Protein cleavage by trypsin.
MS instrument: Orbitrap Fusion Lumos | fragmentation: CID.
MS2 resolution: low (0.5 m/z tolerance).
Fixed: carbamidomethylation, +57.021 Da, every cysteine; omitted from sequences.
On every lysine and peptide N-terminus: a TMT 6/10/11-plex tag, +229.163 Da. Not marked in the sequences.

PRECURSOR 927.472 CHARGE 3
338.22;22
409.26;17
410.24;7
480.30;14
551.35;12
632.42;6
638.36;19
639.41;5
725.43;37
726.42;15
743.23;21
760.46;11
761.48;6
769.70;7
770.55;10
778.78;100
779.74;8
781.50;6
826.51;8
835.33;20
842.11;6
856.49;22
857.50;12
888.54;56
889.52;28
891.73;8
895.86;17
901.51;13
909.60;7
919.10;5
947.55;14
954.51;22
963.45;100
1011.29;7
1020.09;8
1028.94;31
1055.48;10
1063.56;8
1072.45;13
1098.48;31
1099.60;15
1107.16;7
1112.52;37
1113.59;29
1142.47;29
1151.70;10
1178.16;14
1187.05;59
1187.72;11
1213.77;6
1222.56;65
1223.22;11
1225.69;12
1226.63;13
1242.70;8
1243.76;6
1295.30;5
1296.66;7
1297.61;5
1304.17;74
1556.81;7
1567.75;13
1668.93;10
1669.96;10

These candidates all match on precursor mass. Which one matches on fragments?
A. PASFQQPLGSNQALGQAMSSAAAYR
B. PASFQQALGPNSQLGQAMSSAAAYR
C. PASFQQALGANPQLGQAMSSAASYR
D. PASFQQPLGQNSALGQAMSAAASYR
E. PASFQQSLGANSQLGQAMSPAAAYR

A - PASFQQPLGSNQALGQAMSSAAAYR.

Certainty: secure
Peak identities: 778.78 (b13²⁺) | 963.45 (b17²⁺) | 1222.56 (b23²⁺) | 1187.05 (b22²⁺) | 888.54 (b6) | 1112.52 (y11) | 725.43 (y7) | 1098.48 (b8) | 1028.94 (b18²⁺) | 1113.59 (y11 isotope) | 889.52 (b6 isotope) | 856.49 (y8) | 338.22 (y2) | 743.23 (b12²⁺) | 835.33 (b14²⁺) | 638.36 (y6) | 409.26 (y3) | 1099.60 (b8 isotope) | 726.42 (y7 isotope) | 480.30 (y4) | 1072.45 (b19²⁺) | 1225.69 (y12) | 857.50 (y8 isotope) | 551.35 (y5) | 760.46 (b5) | 1669.96 (b14 isotope) | 1055.48 (y10) | 1668.93 (b14) | 1242.70 (b10) | 909.60 (y9-H2O) | 1296.66 (y13) | 1011.29 (y20²⁺) | 842.11 (y17²⁺) | 1243.76 (b10 isotope) | 761.48 (b5 isotope) | 632.42 (b4) | 639.41 (y6 isotope) | 1297.61 (y13 isotope)